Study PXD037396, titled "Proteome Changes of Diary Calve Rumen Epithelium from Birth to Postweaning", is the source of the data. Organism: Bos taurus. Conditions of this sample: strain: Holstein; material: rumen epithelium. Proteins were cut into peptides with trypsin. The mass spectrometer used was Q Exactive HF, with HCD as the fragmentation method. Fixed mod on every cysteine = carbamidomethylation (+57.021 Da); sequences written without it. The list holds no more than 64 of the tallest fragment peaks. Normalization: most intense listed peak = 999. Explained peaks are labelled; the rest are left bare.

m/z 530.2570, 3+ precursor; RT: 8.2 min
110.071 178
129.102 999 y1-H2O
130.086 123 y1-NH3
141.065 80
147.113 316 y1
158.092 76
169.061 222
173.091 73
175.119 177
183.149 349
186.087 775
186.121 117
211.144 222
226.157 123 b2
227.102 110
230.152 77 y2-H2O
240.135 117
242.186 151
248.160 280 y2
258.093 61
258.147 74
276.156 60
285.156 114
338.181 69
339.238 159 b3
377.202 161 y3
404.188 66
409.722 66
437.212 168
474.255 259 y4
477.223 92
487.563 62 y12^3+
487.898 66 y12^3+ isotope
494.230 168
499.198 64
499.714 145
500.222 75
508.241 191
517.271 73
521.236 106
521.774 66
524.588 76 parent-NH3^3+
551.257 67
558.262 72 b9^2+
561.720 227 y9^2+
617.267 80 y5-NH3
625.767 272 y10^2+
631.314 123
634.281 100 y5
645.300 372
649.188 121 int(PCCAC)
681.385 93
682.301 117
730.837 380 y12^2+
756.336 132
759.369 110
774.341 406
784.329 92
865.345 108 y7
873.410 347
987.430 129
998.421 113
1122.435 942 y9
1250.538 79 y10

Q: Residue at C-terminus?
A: Lysine, written K.

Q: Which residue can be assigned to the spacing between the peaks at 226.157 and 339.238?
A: The gap is 113.081, which matches leucine or isoleucine (L/I), residue mass 113.084.

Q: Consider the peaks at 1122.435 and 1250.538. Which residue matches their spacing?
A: The match is lysine (K): gap 128.103, residue mass 128.095.

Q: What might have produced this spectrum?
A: KPLKPCCACPETK, near certain, 99%
Likely interfering peptide: ANVEHMTEK (2+), giving 186.087 -> b2, 276.156 -> y2, 285.156 -> b3, 508.241 -> y4, 551.257 -> b5, 645.300 -> y5, 682.301 -> b6, 774.341 -> y6, 873.410 -> y7